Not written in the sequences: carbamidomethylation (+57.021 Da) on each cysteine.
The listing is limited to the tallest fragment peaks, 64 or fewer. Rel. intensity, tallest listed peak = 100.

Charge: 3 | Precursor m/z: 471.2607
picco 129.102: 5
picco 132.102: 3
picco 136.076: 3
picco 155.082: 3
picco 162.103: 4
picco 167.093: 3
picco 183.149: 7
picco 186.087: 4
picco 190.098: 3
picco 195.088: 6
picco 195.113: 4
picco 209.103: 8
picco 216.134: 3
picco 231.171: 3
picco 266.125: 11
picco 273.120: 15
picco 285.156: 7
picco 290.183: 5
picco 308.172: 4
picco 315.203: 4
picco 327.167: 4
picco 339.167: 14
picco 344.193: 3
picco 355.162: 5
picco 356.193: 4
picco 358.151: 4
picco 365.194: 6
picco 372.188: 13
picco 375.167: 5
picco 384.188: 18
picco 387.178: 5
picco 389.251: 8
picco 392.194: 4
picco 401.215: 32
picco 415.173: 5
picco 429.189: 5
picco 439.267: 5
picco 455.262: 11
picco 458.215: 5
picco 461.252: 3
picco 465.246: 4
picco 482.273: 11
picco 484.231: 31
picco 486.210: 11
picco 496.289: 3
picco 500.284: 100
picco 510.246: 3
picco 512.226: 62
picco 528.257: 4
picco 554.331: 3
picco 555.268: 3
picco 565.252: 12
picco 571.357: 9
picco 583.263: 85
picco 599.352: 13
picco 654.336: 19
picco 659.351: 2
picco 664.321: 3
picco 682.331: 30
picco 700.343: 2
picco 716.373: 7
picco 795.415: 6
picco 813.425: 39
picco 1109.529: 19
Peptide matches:
1. KSGQVVPGYGHAVL - 98%
Elemental formula: C64H102N18O18
Theoretical neutral mass: 1410.7619 Da
Precursor mass error: -1.2 ppm
Protein match: Probable citrate synthase, mitochondrial (cts-1, P34575)
Position in protein: 339-352
Observed mass: 1410.760 Da
Residues the ladder does not order: K1-S2, G3-Q4, H11-A12
Fragment ions: {"y1": 132.102, "immonium Y": 136.076, "b2": 216.134, "y2": 231.171, "int(GHA)": 266.125, "int(SGQ)": 273.120, "int(GQV)": 285.156, "int(HAV)": 308.172, "int(YGH)": 358.151, "int(GHAV)": 365.194, "int(SGQV)": 372.188, "int(PGYG)": 375.167, "b4-NH3": 384.188, "b4": 401.215, "int(GYGH)": 415.173, "int(YGHA)": 429.189, "y4": 439.267, "b5-H2O": 482.273, "y5": 496.289, "b5": 500.284, "int(PGYGH)": 512.226, "a6": 571.357, "int(PGYGHA)": 583.263, "b6": 599.352, "y6": 659.351, "y7": 716.373, "y8": 813.425}

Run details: Sample origin: Caenorhabditis elegans. Experimental condition: strain: syp-4::ha(ie29); gfp::cosa-1(meIs8); genotype: HA-tagged SYP-4, GFP-tagged COSA-1; material: meiotic nuclei from germline; time: young adult (48 hours after L1); medium: peptone-enriched nematode growth medium with E. coli OP50; treatment: bait: anti-HA antibody (SYP-4::HA); extract: anti-HA immunoprecipitation, in-gel digestion. Protease for the digest: chymotrypsin.